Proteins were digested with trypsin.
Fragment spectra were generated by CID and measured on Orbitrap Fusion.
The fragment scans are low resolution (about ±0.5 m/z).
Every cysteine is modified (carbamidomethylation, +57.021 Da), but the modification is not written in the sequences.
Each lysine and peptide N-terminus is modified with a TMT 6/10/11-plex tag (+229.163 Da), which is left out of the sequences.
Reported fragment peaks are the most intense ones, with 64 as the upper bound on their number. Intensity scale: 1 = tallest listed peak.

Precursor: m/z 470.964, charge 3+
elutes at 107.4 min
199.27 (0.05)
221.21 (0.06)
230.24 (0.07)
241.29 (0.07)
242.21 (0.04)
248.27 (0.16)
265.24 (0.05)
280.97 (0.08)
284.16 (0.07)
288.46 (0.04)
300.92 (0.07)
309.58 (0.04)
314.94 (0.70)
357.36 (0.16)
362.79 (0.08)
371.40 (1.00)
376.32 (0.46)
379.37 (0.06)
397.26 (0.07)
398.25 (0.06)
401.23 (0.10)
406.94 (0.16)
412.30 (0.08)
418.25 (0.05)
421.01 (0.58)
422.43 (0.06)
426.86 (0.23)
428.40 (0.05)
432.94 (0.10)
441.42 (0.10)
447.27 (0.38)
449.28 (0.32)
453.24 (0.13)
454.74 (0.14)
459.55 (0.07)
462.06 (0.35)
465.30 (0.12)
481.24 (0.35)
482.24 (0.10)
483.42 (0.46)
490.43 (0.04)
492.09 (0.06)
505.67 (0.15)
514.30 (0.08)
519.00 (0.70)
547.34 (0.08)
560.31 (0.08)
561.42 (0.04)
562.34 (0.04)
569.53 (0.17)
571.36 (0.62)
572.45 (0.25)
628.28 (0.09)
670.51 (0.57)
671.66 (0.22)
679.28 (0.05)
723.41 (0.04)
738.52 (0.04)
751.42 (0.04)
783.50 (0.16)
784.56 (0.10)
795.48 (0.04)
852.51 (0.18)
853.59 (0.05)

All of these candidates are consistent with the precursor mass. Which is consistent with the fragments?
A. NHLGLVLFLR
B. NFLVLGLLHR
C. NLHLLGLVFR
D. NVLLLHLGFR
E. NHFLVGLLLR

E
Match counts for b and y ions: 4 for A, 0 for B, 1 for C, 5 for D and 15 for E.

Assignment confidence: very high, 99%
Peak assignments:
- 401.23: y3
- 514.30: y4
- 571.36: y5
- 670.51: y6
- 783.50: y7
- 481.24: b2
- 628.28: b3
- 314.94: b3^2+
- 371.40: b4^2+
- 421.01: b5^2+
- 449.28: b6^2+
- 505.67: b7^2+
- 562.34: b8^2+
- 723.41: b4-H2O
- 453.24: a2
- 465.30: prec-H2O^3+
- 482.24: b2 iso1
- 572.45: y5 iso1
- 671.66: y6 iso1
- 784.56: y7 iso1